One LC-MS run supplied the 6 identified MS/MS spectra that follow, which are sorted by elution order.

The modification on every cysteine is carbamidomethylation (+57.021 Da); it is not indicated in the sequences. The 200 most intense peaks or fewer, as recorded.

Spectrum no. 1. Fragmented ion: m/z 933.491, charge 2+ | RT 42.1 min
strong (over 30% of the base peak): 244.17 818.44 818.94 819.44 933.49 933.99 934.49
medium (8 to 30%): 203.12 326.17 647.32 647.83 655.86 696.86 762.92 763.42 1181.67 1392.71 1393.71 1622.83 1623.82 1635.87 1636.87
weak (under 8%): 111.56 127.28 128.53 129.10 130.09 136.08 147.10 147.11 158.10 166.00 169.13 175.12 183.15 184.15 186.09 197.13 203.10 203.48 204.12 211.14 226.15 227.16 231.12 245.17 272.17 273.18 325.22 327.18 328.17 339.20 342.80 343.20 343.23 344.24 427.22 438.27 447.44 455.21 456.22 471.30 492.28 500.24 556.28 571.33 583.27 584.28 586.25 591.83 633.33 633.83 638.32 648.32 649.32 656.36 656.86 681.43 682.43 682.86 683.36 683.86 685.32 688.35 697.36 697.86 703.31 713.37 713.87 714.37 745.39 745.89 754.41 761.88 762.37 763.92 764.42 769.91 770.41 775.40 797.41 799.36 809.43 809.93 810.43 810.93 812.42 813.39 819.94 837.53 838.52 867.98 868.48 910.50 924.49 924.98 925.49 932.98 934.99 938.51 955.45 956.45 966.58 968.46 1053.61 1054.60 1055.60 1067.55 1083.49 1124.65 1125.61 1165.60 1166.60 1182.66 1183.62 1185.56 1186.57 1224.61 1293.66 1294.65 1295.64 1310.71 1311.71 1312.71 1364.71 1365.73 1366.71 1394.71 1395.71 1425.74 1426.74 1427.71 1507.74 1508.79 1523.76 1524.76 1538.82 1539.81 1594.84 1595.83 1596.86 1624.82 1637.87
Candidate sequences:
* MVPLDEGASERPLQVPK (very strong, 99%)
Share of listed intensity explained: 77%
Measured neutral mass: 1864.967 Da
Fragment ions: 129.10 is y1-H2O | 130.09 is y1-NH3 | 147.11 is y1 | 169.13 is VP-CO internal | 183.15 is PL-CO internal | 184.15 is PL-CO internal isotope | 197.13 is VP internal | 203.12 is a2 | 204.12 is a2 isotope | 211.14 is PL internal | 226.15 is y2-H2O | 227.16 is y2-H2O isotope | 231.12 is b2 | 244.17 is y2 | 245.17 is y2 isotope | 325.22 is y3-H2O | 326.17 is PLD internal | 327.18 is PLD internal isotope | 328.17 is b3 | 339.20 is PLQ internal | 343.23 is y3 | 344.24 is y3 isotope | 438.27 is PLQV internal | 455.21 is PLDE internal | 456.22 is PLDE internal isotope | 471.30 is y4 | 556.28 is b5 | 583.27 is PLDEGA internal | 584.28 is PLDEGA internal isotope | 655.86 is y12²⁺ | 656.36 is y12²⁺ isotope | 656.86 is y12²⁺ 2nd isotope | 681.43 is y6 | 682.43 is y6 isotope | 685.32 is b6 | 713.37 is y13²⁺ | 713.87 is y13²⁺ isotope | 714.37 is y13²⁺ 2nd isotope | 769.91 is y14²⁺ | 770.41 is y14²⁺ isotope | 809.43 is y15-H2O²⁺ | 809.93 is y15-NH3²⁺ | 810.43 is y15-NH3²⁺ isotope | 810.93 is y15-NH3²⁺ 2nd isotope | 818.44 is y15²⁺ | 818.94 is y15²⁺ isotope | 819.44 is y15²⁺ 2nd isotope | 819.94 is y15²⁺ 3rd isotope | 837.53 is y7 | 867.98 is y16²⁺ | 868.48 is y16²⁺ isotope | 924.49 is p-H2O²⁺ | 924.98 is p-NH3²⁺ | 925.49 is p-NH3²⁺ isotope | 933.49 is p²⁺ | 933.99 is p²⁺ isotope | 934.49 is p²⁺ 2nd isotope | 934.99 is p²⁺ 3rd isotope | 966.58 is y8 | 1053.61 is y9 | 1124.65 is y10 | 1181.67 is y11 | 1182.66 is y11 isotope | 1185.56 is b11 | 1186.57 is b11 isotope | 1310.71 is y12 | 1311.71 is y12 isotope | 1312.71 is y12 2nd isotope | 1425.74 is y13 | 1426.74 is y13 isotope | 1523.76 is b14 | 1524.76 is b14 isotope | 1538.82 is y14 | 1539.81 is y14 isotope | 1622.83 is b15 | 1623.82 is b15 isotope | 1624.82 is b15 2nd isotope | 1635.87 is y15 | 1636.87 is y15 isotope | 1637.87 is y15 2nd isotope

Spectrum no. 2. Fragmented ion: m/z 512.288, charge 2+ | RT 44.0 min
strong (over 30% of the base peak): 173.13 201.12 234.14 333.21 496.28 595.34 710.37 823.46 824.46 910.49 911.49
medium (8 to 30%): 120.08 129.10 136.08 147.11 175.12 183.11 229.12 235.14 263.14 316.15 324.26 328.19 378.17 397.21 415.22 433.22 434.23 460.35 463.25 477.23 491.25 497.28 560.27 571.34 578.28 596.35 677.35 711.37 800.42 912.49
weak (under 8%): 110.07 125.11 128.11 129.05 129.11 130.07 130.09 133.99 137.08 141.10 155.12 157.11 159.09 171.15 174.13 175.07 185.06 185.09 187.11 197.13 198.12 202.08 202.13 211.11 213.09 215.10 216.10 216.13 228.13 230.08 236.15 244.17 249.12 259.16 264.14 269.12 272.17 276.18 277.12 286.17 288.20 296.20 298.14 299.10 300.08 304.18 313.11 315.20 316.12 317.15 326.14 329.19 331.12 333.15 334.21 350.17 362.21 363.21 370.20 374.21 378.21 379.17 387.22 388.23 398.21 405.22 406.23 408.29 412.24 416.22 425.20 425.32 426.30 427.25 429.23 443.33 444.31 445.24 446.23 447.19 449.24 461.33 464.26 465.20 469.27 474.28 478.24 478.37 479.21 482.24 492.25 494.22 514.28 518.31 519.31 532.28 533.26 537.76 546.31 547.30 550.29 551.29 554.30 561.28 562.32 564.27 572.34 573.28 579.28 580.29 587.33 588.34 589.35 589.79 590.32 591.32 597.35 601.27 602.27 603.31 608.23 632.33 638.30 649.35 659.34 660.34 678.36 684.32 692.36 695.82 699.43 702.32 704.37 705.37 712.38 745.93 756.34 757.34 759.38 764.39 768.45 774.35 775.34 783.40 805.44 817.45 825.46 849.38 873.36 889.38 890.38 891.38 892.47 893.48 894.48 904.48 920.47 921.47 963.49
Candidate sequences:
* ISLDVYVSK (very strong, 99%)
Share of listed intensity explained: 66%
Measured neutral mass: 1022.561 Da
Fragment ions: 129.10 is y1-H2O | 130.09 is y1-NH3 | 136.08 is imm Y | 137.08 is imm Y isotope | 147.11 is y1 | 173.13 is a2 | 174.13 is a2 isotope | 183.11 is b2-H2O | 187.11 is VS internal | 201.12 is b2 | 202.13 is b2 isotope | 215.10 is DV internal | 216.13 is y2-H2O | 229.12 is LD internal | 234.14 is y2 | 235.14 is VY-CO internal | 236.15 is VY-CO internal isotope | 263.14 is VY internal | 296.20 is b3-H2O | 298.14 is SLD-H2O internal | 315.20 is y3-H2O | 316.15 is SLD internal | 317.15 is SLD internal isotope | 328.19 is LDV internal | 329.19 is LDV internal isotope | 333.21 is y3 | 334.21 is y3 isotope | 350.17 is YVS internal | 362.21 is VYV internal | 378.17 is DVY internal | 379.17 is DVY internal isotope | 412.24 is y7²⁺ | 415.22 is SLDV internal | 416.22 is SLDV internal isotope | 429.23 is b4 | 449.24 is VYVS internal | 477.23 is DVYV internal | 478.24 is DVYV internal isotope | 491.25 is LDVY internal | 492.25 is LDVY internal isotope | 496.28 is y4 | 497.28 is y4 isotope | 595.34 is y5 | 596.35 is y5 isotope | 597.35 is y5 2nd isotope | 692.36 is y6-H2O | 710.37 is y6 | 711.37 is y6 isotope | 712.38 is y6 2nd isotope | 805.44 is y7-H2O | 823.46 is y7 | 824.46 is y7 isotope | 825.46 is y7 2nd isotope | 892.47 is y8-H2O | 893.48 is y8-H2O isotope | 894.48 is y8-H2O 2nd isotope | 910.49 is y8 | 911.49 is y8 isotope | 912.49 is y8 2nd isotope

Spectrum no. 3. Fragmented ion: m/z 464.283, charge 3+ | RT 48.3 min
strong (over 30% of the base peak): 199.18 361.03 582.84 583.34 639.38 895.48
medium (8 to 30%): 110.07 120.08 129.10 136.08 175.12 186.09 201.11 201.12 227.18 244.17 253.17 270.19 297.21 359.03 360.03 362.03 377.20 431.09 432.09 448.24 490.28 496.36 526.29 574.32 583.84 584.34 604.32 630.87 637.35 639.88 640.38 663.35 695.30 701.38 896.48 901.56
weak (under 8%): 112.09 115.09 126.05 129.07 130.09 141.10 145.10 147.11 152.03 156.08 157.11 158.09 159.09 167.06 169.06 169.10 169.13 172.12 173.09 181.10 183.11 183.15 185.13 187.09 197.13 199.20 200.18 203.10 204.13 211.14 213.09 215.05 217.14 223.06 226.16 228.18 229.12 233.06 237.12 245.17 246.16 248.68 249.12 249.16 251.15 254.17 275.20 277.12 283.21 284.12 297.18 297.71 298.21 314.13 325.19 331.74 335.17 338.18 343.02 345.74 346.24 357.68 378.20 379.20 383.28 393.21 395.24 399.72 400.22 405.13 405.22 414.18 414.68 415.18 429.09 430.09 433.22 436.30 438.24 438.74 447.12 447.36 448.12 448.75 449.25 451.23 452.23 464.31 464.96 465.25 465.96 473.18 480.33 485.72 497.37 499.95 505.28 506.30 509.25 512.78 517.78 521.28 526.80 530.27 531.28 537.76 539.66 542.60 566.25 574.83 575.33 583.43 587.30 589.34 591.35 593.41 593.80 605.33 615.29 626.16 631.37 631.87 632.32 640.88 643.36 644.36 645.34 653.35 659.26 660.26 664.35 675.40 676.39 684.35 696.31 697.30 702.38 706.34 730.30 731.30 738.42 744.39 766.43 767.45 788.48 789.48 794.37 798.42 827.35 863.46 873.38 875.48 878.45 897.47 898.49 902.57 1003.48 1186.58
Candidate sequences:
* LLLRPPPNLMAR (very strong, 99%)
Share of listed intensity explained: 52%
Measured neutral mass: 1389.827 Da
Fragment ions: 112.09 is imm R-NH3 | 157.11 is y1-H2O | 158.09 is y1-NH3 | 175.12 is y1 | 199.18 is a2 | 200.18 is a2 isotope | 227.18 is b2 | 228.18 is b2 isotope | 246.16 is y2 | 248.68 is b4²⁺ | 270.19 is LR internal | 297.21 is b5²⁺ | 297.71 is b5²⁺ isotope | 298.21 is b5²⁺ 2nd isotope | 325.19 is PNL internal | 345.74 is b6²⁺ | 346.24 is b6²⁺ isotope | 377.20 is y3 | 378.20 is y3 isotope | 383.28 is LLR internal | 399.72 is y7²⁺ | 400.22 is y7²⁺ isotope | 448.24 is y8²⁺ | 448.75 is y8²⁺ isotope | 449.25 is y8²⁺ 2nd isotope | 480.33 is LLRP internal | 490.28 is y4 | 496.36 is b4 | 497.37 is b4 isotope | 517.78 is y9-NH3²⁺ | 526.29 is y9²⁺ | 526.80 is y9²⁺ isotope | 574.32 is y10-NH3²⁺ | 574.83 is y10-NH3²⁺ isotope | 575.33 is y10-NH3²⁺ 2nd isotope | 582.84 is y10²⁺ | 583.34 is y10²⁺ isotope | 583.84 is y10²⁺ 2nd isotope | 584.34 is y10²⁺ 3rd isotope | 587.30 is y5-NH3 | 593.41 is b5 | 604.32 is y5 | 630.87 is y11-NH3²⁺ | 631.37 is y11-NH3²⁺ isotope | 631.87 is y11-NH3²⁺ 2nd isotope | 639.38 is y11²⁺ | 639.88 is y11²⁺ isotope | 640.38 is y11²⁺ 2nd isotope | 640.88 is y11²⁺ 3rd isotope | 684.35 is y6-NH3 | 701.38 is y6 | 702.38 is y6 isotope | 878.45 is y8-NH3 | 895.48 is y8 | 896.48 is y8 isotope | 901.56 is b8 | 902.57 is b8 isotope

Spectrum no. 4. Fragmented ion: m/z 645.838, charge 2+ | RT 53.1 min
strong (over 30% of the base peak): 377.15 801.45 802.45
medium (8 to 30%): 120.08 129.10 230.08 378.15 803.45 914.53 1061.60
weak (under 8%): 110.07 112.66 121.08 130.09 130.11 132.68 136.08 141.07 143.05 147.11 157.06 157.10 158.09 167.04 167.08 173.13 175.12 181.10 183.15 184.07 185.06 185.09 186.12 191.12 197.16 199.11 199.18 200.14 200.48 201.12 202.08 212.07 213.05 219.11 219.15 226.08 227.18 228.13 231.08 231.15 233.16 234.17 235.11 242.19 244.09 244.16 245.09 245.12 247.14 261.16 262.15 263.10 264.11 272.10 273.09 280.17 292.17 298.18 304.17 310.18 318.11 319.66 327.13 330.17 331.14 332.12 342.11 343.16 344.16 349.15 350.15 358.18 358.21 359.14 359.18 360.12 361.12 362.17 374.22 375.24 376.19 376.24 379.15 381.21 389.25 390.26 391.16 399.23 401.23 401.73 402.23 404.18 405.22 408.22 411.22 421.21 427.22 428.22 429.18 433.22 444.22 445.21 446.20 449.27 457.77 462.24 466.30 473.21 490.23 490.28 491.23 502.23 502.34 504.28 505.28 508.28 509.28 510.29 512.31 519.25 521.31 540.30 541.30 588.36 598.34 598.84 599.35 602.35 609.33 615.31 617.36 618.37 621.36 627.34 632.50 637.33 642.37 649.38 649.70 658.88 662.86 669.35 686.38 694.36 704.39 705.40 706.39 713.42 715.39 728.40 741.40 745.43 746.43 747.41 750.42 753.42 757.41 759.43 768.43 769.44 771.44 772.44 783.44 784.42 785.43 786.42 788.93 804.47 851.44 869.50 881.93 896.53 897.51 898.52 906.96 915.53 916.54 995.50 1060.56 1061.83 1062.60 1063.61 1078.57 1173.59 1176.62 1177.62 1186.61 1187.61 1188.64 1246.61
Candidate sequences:
* NDFLPSLELSR (very strong, 99%)
Share of listed intensity explained: 83%
Measured neutral mass: 1289.661 Da
Fragment ions: 120.08 is imm F | 121.08 is imm F isotope | 157.10 is PS-CO internal | 158.09 is y1-NH3 | 167.08 is PS-H2O internal | 173.13 is SL-CO internal | 175.12 is y1 | 185.09 is PS internal | 201.12 is SL internal | 202.08 is a2 | 212.07 is b2-H2O | 213.05 is b2-NH3 | 230.08 is b2 | 231.08 is b2 isotope | 233.16 is FL-CO internal | 234.17 is FL-CO internal isotope | 235.11 is DF-CO internal | 245.12 is y2-NH3 | 261.16 is FL internal | 262.15 is y2 | 263.10 is DF internal | 264.11 is DF internal isotope | 280.17 is LPS-H2O internal | 298.18 is LPS internal | 330.17 is SLE internal | 349.15 is a3 | 350.15 is a3 isotope | 358.21 is FLP internal | 359.14 is b3-H2O | 360.12 is b3-NH3 | 361.12 is b3-NH3 isotope | 375.24 is y3 | 376.24 is y3 isotope | 377.15 is b3 | 378.15 is b3 isotope | 379.15 is b3 2nd isotope | 401.23 is y7²⁺ | 401.73 is y7²⁺ isotope | 402.23 is y7²⁺ 2nd isotope | 427.22 is PSLE internal | 428.22 is PSLE internal isotope | 457.77 is y8²⁺ | 462.24 is a4 | 473.21 is b4-NH3 | 490.23 is b4 | 491.23 is b4 isotope | 504.28 is y4 | 505.28 is y4 isotope | 540.30 is PSLEL internal | 617.36 is y5 | 618.37 is y5 isotope | 637.33 is p-NH3²⁺ | 704.39 is y6 | 705.40 is y6 isotope | 783.44 is y7-H2O | 784.42 is y7-NH3 | 785.43 is y7-NH3 isotope | 801.45 is y7 | 802.45 is y7 isotope | 803.45 is y7 2nd isotope | 896.53 is y8-H2O | 914.53 is y8 | 915.53 is y8 isotope | 916.54 is y8 2nd isotope | 1061.60 is y9 | 1062.60 is y9 isotope | 1063.61 is y9 2nd isotope | 1176.62 is y10 | 1177.62 is y10 isotope

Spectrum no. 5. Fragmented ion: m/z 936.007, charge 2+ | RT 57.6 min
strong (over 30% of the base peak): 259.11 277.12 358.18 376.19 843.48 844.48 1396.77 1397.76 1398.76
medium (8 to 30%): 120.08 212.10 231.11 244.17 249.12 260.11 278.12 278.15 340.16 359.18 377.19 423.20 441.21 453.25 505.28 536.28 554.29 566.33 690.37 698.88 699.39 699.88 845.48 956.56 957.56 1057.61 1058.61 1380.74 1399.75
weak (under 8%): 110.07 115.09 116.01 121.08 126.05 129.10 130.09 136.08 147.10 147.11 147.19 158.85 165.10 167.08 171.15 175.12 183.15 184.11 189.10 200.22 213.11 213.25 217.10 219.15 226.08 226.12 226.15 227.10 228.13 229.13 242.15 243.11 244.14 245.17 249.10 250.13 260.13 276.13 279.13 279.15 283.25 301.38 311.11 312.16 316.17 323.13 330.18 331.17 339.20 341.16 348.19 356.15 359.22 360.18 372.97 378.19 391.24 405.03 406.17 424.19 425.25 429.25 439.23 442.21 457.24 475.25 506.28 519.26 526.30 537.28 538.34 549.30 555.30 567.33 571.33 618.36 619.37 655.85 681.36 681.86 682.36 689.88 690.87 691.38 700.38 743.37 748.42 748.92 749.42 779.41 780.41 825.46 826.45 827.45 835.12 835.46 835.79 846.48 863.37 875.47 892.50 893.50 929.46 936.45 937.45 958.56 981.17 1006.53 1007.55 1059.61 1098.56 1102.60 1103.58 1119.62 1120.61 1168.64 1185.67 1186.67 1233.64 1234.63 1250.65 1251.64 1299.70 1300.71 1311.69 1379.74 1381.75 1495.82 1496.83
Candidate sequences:
* (ac)-SFVVPNQTLPQLNIMK (very strong, 99%)
Share of listed intensity explained: 85%
Measured neutral mass: 1869.999 Da
Fragment ions: 120.08 is imm F | 121.08 is imm F isotope | 129.10 is y1-H2O | 130.09 is y1-NH3 | 147.11 is y1 | 184.11 is PN-CO internal | 212.10 is PN internal | 213.11 is PN internal isotope | 226.12 is PQ internal | 228.13 is LN internal | 242.15 is QL internal | 243.11 is NQ internal | 249.12 is a2 | 250.13 is a2 isotope | 259.11 is b2-H2O | 260.11 is b2-H2O isotope | 277.12 is b2 | 278.12 is b2 isotope | 278.15 is y2 | 279.13 is b2 2nd isotope | 279.15 is y2 isotope | 339.20 is LPQ internal | 340.16 is PNQ internal | 341.16 is PNQ internal isotope | 348.19 is a3 | 358.18 is b3-H2O | 359.18 is b3-H2O isotope | 360.18 is b3-H2O 2nd isotope | 376.19 is b3 | 377.19 is b3 isotope | 378.19 is b3 2nd isotope | 391.24 is y3 | 439.23 is VPNQ internal | 441.21 is PNQT internal | 442.21 is PNQT internal isotope | 453.25 is PQLN internal | 457.24 is b4-H2O | 475.25 is b4 | 505.28 is y4 | 506.28 is y4 isotope | 554.29 is b5-H2O | 555.30 is b5-H2O isotope | 566.33 is PQLNI internal | 567.33 is PQLNI internal isotope | 618.36 is y5 | 619.37 is y5 isotope | 689.88 is y12-H2O²⁺ | 690.37 is y12-NH3²⁺ | 690.87 is y12-NH3²⁺ isotope | 691.38 is y12-NH3²⁺ 2nd isotope | 698.88 is y12²⁺ | 699.39 is y12²⁺ isotope | 699.88 is y12²⁺ 2nd isotope | 700.38 is y12²⁺ 3rd isotope | 748.42 is y13²⁺ | 748.92 is y13²⁺ isotope | 749.42 is y13²⁺ 2nd isotope | 826.45 is y7-NH3 | 827.45 is y7-NH3 isotope | 843.48 is y7 | 844.48 is y7 isotope | 845.48 is y7 2nd isotope | 846.48 is y7 3rd isotope | 956.56 is y8 | 957.56 is y8 isotope | 958.56 is y8 2nd isotope | 1057.61 is y9 | 1058.61 is y9 isotope | 1059.61 is y9 2nd isotope | 1168.64 is y10-NH3 | 1185.67 is y10 | 1186.67 is y10 isotope | 1299.70 is y11 | 1300.71 is y11 isotope | 1379.74 is y12-NH3 | 1380.74 is y12-NH3 isotope | 1381.75 is y12-NH3 2nd isotope | 1396.77 is y12 | 1397.76 is y12 isotope | 1398.76 is y12 2nd isotope | 1495.82 is y13 | 1496.83 is y13 isotope

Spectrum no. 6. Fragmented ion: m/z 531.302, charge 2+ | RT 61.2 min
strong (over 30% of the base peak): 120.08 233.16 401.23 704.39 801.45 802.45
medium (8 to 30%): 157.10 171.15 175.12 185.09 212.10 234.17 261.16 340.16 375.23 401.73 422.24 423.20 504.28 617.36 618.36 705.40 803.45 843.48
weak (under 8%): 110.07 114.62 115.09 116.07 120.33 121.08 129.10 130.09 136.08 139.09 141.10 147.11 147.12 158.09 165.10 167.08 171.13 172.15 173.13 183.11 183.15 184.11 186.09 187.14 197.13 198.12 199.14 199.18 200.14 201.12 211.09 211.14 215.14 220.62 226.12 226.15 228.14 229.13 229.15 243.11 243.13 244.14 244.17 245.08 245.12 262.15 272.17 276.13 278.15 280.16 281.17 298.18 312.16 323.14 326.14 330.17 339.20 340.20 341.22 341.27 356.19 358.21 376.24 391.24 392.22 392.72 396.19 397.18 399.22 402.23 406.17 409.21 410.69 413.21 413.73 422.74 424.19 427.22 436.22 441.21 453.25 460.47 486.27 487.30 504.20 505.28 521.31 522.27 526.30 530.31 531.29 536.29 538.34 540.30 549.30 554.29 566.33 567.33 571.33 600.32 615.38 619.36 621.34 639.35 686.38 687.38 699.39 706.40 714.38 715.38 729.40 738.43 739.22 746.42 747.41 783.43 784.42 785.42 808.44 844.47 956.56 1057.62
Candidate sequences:
* FLPSLELSR (very strong, 99%)
Share of listed intensity explained: 74%
Measured neutral mass: 1060.589 Da
Fragment ions: 120.08 is imm F | 121.08 is imm F isotope | 157.10 is PS-CO internal | 158.09 is y1-NH3 | 167.08 is PS-H2O internal | 173.13 is SL-CO internal | 175.12 is y1 | 183.11 is SL-H2O internal | 183.15 is LP-CO internal | 185.09 is PS internal | 201.12 is SL internal | 211.14 is LP internal | 215.14 is LE-CO internal | 233.16 is a2 | 234.17 is a2 isotope | 243.13 is LE internal | 244.14 is y2-H2O | 245.12 is y2-NH3 | 261.16 is b2 | 262.15 is y2 | 280.16 is LPS-H2O internal | 281.17 is LPS-H2O internal isotope | 298.18 is LPS internal | 330.17 is SLE internal | 340.20 is b3-H2O | 358.21 is b3 | 375.23 is y3 | 376.24 is y3 isotope | 392.22 is y7-H2O²⁺ | 392.72 is y7-H2O²⁺ isotope | 401.23 is y7²⁺ | 401.73 is y7²⁺ isotope | 402.23 is y7²⁺ 2nd isotope | 427.22 is PSLE internal | 486.27 is y4-H2O | 504.28 is y4 | 505.28 is y4 isotope | 540.30 is PSLEL internal | 617.36 is y5 | 618.36 is y5 isotope | 619.36 is y5 2nd isotope | 686.38 is y6-H2O | 687.38 is y6-H2O isotope | 704.39 is y6 | 705.40 is y6 isotope | 706.40 is y6 2nd isotope | 783.43 is y7-H2O | 784.42 is y7-NH3 | 785.42 is y7-NH3 isotope | 801.45 is y7 | 802.45 is y7 isotope | 803.45 is y7 2nd isotope

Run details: The sample is from Homo sapiens. Fragmentation type: HCD.